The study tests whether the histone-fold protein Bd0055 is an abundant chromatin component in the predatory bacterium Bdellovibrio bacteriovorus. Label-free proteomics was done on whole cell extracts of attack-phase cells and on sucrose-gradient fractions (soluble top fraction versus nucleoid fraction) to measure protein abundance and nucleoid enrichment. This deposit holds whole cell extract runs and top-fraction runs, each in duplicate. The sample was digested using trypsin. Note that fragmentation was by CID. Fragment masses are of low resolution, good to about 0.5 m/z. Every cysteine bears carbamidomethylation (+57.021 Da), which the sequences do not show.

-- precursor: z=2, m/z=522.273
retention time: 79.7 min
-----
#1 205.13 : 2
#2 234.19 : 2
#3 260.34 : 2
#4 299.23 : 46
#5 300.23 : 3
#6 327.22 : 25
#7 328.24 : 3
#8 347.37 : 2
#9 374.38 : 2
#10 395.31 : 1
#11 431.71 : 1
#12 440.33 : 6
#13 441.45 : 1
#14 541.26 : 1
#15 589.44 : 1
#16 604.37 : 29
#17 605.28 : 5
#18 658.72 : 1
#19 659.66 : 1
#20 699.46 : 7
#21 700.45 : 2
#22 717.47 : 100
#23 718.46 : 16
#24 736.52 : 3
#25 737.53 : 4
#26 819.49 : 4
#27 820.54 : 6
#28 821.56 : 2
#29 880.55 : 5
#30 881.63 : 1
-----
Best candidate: YYLTENLK (99%)
Modified residues: none
Calculated monoisotopic mass: 1042.5335 Da
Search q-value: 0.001
Organism: Bdellovibrio bacteriovorus
Neutral mass: 1042.531 Da
Stretches of unproven order: T4-K8
Fragment assignments: 604.37 y5; 717.47 y6 +L; 327.22 b2 +YY; 440.33 b3 +L; 699.46 y6-H2O; 299.23 a2; 441.45 b3 isotope; 605.28 y5 isotope; 718.46 y6 isotope